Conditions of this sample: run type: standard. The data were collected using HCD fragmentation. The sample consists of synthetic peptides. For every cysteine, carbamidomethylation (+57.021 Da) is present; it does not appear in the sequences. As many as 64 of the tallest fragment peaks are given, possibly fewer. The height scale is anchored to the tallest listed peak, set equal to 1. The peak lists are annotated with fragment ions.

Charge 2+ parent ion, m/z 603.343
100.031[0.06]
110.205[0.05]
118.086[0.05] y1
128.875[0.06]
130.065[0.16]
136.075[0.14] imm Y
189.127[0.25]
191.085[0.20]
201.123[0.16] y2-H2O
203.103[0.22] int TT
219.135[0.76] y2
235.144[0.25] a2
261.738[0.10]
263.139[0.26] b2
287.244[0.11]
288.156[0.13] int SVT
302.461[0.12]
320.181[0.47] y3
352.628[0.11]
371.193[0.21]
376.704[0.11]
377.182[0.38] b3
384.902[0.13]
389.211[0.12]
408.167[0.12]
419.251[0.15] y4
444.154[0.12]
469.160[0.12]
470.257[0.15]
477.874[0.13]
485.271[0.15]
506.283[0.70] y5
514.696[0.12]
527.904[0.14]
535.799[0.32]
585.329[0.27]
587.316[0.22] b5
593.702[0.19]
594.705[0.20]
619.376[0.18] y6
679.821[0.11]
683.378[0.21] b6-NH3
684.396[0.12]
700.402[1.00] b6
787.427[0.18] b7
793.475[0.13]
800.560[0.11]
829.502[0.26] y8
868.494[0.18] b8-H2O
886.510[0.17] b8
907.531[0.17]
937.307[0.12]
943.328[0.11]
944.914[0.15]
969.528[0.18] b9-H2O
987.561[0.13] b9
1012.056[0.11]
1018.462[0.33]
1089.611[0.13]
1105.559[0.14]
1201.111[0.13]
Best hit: VYNPLLSVTTV 0.99
Mods: none
Molecular formula: C56H92N12O17
Theoretical neutral mass: 1204.6703 Da
Backbone bonds with an ion: 8 of 10
Residues whose order the peaks leave open: V1-Y2, P4-L5